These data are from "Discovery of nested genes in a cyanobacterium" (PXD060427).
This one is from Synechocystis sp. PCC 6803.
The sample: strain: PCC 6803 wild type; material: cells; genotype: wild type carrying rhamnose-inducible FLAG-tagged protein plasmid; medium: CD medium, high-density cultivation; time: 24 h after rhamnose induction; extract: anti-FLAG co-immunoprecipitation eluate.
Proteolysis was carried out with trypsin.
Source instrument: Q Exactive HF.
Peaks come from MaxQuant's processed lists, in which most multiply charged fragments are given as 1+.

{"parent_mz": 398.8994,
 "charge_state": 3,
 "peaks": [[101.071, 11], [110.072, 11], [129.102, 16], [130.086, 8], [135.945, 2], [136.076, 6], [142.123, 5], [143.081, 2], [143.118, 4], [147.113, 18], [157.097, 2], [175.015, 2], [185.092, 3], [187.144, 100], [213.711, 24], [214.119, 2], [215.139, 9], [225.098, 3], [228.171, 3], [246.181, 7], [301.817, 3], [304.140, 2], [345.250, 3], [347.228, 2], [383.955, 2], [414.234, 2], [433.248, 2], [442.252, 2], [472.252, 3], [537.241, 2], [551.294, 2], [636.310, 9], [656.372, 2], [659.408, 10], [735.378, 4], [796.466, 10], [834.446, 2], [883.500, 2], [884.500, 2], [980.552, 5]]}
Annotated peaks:
- immonium Q, 101.071
- immonium H, 110.072
- y1-H2O, 129.102
- y1-NH3, 130.086
- y1, 147.113
- internal PS-CO, 157.097
- internal PS, 185.092
- a2, 187.144
- b2, 215.139
- internal SH, 225.098
- y2-H2O, 228.171
- y2, 246.181
- y3, 345.250
- internal SQVV, 414.234
- y8-H2O++, 433.248
- y8++, 442.252
- internal PSHSQ, 537.241
- internal PSHSQV, 636.310
- y6, 659.408
- y7, 796.466
- y8, 883.500
- y9, 980.552
Top candidate: TIPSHSQVVVK (prob. 99%)
Molecular formula: C53H91N15O16; Calculated monoisotopic mass: 1193.6768 Da; Share of listed intensity explained: 77%; Cleavages seen: 7 of 10; From protein: Large ribosomal subunit protein uL24 (rplX, P73309); Protein positions: 38-48; Organism: Synechocystis sp.